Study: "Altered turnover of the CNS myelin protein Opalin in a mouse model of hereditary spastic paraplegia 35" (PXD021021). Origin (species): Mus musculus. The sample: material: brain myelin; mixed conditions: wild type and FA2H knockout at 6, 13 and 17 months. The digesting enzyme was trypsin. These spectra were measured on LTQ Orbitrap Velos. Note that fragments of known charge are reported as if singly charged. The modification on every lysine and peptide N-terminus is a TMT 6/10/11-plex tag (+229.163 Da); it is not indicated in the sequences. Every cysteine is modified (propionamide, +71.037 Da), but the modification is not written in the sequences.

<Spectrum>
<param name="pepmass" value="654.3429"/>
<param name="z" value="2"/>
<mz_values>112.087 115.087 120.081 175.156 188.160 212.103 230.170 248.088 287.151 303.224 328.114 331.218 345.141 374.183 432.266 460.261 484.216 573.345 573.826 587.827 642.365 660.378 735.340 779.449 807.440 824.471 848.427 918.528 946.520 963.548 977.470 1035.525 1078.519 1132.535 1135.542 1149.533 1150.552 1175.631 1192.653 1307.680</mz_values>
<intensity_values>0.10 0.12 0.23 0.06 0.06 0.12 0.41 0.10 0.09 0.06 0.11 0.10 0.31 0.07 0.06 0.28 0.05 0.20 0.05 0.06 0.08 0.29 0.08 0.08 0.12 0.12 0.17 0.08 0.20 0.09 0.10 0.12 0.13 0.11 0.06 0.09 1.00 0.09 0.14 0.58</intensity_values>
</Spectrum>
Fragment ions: y2 +ND (248.088); y3 +P (345.141); y6 +SFR (735.340); y7 +I (848.427); y8 +E (977.470); b1 +T (331.218); b2 +E (460.261); b3 +I (573.345); b4 +S (660.378); b5 +F (807.440); b6 +R (963.548); b8²⁺ +PN (587.827); y3-NH3 (328.114); y4-NH3 (484.216); b4-H2O (642.365); b6-NH3 (946.520); a1 (303.224); a2 (432.266); a5 (779.449); precursor (1307.680); internal-PN (212.103); imm(R-NH3) (112.087); imm(F) (120.081); cleaved tag (230.170)
Assignment: TEISFRPND
Probability correct: 99%
Share of listed intensity explained: 62%
Cleavages seen: 8 of 8
Species: Mus musculus
Precursor neutral mass: 1306.671 Da
Specificity: one end was not made by the enzyme